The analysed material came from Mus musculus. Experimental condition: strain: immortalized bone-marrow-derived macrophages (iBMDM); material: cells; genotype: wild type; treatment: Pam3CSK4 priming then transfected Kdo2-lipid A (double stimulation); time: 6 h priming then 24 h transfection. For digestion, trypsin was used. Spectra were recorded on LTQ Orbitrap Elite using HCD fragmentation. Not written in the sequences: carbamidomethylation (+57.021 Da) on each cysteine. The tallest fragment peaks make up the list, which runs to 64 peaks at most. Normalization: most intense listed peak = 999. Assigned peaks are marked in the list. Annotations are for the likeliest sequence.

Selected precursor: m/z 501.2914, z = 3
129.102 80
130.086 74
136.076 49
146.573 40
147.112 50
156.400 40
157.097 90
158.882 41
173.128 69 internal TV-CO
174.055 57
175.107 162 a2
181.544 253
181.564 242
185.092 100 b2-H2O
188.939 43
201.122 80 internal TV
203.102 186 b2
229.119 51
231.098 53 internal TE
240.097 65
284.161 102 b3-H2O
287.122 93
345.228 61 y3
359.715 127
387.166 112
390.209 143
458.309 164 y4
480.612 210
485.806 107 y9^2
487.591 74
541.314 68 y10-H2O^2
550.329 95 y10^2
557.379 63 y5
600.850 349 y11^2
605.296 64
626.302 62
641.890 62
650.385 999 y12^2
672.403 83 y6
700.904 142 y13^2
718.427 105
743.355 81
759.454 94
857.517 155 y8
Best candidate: TTVTEIGKDVIGLR
P(correct): 0.99
Other possibilities: none
Elemental formula: C65H116N18O22
Precursor error: +0.8 ppm
Source protein: Coatomer subunit alpha (Copa, Q8CIE6)
Residues: 1204-1217
Species: Mus musculus
Specificity: one end was not made by the enzyme
Residues the ladder does not order: G7-K8, G12-R14